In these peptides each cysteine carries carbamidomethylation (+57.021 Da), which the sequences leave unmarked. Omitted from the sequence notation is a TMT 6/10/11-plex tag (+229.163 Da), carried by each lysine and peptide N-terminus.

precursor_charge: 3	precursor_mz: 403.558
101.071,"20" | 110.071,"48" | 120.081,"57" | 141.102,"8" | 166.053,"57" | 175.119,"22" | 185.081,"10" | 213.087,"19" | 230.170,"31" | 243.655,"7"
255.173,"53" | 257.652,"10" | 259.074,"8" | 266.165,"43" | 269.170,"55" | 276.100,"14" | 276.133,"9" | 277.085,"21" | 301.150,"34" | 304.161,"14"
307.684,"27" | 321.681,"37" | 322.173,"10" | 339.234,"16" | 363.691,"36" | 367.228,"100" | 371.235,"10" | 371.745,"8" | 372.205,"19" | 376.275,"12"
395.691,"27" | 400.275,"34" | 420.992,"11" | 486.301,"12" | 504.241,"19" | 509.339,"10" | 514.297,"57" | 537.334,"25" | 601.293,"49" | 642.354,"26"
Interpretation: LGHAPAEER
Probability: 99%
Not ruled out: none found
Modifications: only the fixed ones; Protein's organism: Oceanidesulfovibrio marinus; Measured neutral mass: 1207.652 Da; Cleavage: one end was not made by the enzyme
Fragment matches:
101.071,"20" "none" | 110.071,"48" "Imm-H" | 120.081,"57" "none" | 141.102,"8" "none" | 166.053,"57" "none" | 175.119,"22" "y1" | 185.081,"10" "none" | 213.087,"19" "none" | 230.170,"31" "cleaved tag" | 243.655,"7" "none"
255.173,"53" "none" | 257.652,"10" "none" | 259.074,"8" "none" | 266.165,"43" "none" | 269.170,"55" "b3(2+)" | 276.100,"14" "none" | 276.133,"9" "none" | 277.085,"21" "none" | 301.150,"34" "y5(2+)" | 304.161,"14" "y2"
307.684,"27" "none" | 321.681,"37" "none" | 322.173,"10" "none" | 339.234,"16" "none" | 363.691,"36" "none" | 367.228,"100" "none" | 371.235,"10" "none" | 371.745,"8" "none" | 372.205,"19" "none" | 376.275,"12" "none"
395.691,"27" "none" | 400.275,"34" "b2" | 420.992,"11" "none" | 486.301,"12" "none" | 504.241,"19" "y4" | 509.339,"10" "a3" | 514.297,"57" "none" | 537.334,"25" "b3" | 601.293,"49" "y5" | 642.354,"26" "none"

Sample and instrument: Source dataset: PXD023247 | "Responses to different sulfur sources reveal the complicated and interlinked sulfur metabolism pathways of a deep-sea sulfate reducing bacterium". Source species: Oceanidesulfovibrio marinus. Recorded for this sample: run type: fraction series; strain: CS1; material: cells. Digestion: trypsin. The measurements used Q Exactive Plus as the mass spectrometer and HCD for fragmentation.